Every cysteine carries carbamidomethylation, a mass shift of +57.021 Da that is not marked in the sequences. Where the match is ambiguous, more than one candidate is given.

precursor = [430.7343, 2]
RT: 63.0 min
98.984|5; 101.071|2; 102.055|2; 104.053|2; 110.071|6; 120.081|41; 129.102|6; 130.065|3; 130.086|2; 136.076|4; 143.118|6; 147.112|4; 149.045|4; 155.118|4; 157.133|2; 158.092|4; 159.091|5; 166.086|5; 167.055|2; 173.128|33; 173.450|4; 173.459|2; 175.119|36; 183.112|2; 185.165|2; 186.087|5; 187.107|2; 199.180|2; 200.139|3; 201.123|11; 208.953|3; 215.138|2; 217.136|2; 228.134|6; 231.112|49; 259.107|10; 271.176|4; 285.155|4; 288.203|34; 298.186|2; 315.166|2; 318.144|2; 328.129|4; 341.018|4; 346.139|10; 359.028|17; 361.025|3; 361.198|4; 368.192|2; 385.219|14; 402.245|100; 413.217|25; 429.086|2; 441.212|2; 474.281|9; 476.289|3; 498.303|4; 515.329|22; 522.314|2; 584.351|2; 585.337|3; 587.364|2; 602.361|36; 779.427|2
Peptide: (pyro)-QFSLNLR 99%
Modifications: cyclisation to pyroglutamate on the N-terminus; Precursor error: -1.3 ppm; Explained intensity: 73%; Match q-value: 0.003; Organism: Escherichia coli; Measured neutral mass: 859.454 Da; Residues the ladder does not order: Q1-F2
Assignments:
y1+	175.12
y2+	288.20
y3+	402.25
y4+	515.33
y5+	602.36
b2+	259.11
b3+	346.14
y1-NH3+	158.09
y2-NH3+	271.18
y3-NH3+	385.22
y4-NH3+	498.30
y5-H2O+	584.35
y5-NH3+	585.34
b3-H2O+	328.13
b4-H2O+	441.21
a2+	231.11
a3+	318.14
internal SL-CO	173.13
internal SL-H2O	183.11
internal LN-CO	200.14
internal SL	201.12
internal LN	228.13
internal SLN	315.17
imm. Q	101.07
imm. F	120.08

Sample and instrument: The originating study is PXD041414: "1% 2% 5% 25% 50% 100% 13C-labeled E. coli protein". Derived from Escherichia coli. Recorded for this sample: material: cells; medium: M9 minimal medium with glucose; extract: TCA-acetone protein extract, FASP tryptic digest; treatment: 13C-glucose labelling; dose: 5% 13C atom abundance. The sample was digested using trypsin. The spectra come from Orbitrap Fusion, and fragmentation was by HCD.